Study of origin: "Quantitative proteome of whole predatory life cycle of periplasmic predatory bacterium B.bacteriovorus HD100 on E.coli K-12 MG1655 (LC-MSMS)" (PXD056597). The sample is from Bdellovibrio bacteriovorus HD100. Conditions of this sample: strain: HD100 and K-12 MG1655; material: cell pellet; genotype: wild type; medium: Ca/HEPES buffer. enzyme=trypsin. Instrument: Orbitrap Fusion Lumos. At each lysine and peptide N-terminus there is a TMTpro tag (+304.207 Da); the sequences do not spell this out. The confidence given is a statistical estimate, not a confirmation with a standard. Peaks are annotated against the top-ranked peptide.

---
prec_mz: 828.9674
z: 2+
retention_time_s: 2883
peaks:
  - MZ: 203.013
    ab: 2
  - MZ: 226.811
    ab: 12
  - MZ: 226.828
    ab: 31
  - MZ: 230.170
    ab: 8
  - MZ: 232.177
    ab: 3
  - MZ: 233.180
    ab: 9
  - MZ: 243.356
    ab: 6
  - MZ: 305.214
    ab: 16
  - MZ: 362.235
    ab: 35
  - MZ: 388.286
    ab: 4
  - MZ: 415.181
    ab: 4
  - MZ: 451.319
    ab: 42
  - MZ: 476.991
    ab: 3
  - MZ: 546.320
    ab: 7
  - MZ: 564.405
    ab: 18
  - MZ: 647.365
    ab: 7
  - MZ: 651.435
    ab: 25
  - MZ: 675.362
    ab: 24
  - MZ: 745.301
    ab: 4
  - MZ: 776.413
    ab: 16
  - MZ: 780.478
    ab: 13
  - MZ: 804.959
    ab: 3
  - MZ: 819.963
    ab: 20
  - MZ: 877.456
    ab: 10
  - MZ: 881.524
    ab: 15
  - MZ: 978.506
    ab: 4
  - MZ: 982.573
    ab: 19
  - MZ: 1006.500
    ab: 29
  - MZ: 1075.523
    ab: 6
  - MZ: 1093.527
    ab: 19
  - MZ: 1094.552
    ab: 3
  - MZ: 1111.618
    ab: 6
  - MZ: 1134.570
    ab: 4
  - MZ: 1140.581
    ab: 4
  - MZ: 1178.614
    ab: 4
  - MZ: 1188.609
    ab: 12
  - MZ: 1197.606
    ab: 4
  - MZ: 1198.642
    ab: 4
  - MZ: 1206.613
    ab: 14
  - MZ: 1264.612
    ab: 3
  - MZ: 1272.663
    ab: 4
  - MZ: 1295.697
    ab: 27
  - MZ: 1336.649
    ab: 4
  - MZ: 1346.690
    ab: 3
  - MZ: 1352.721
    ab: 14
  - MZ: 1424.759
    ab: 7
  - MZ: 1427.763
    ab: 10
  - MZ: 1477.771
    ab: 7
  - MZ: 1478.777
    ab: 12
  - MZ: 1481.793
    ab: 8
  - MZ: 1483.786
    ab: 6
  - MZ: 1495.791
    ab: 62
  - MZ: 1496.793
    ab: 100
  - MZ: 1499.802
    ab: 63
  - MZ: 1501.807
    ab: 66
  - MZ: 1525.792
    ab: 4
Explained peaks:
- y1, 451.319
- y2, 564.405
- y3, 651.435
- y4, 780.478
- y5, 881.524
- y6, 982.573
- y7, 1111.618
- y8, 1198.642
- y9, 1295.697
- b1, 362.235
- b3, 546.320
- b4, 675.362
- b5, 776.413
- b6, 877.456
- b7, 1006.500
- b8, 1093.527
- b9, 1206.613
- b8-H2O, 1075.523
- b9-H2O, 1188.609
- a4, 647.365
- a7, 978.506
- a9, 1178.614
- prec-H2O(2+), 819.963
- int PSET, 415.181
- intact tag, 305.214
Top hit: GPSETTESLK (confidence 0.99)
Modified residues: only the fixed ones | Monoisotopic mass: 1655.9227 Da | Error: -1.5 ppm | Backbone bonds with an ion: 9 of 9 | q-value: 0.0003 | Protein: Uncharacterized protein (Bd0147, Q6MRE0) | Location: 84-93 | Species: Bdellovibrio bacteriovorus | Observed mass: 1655.920 Da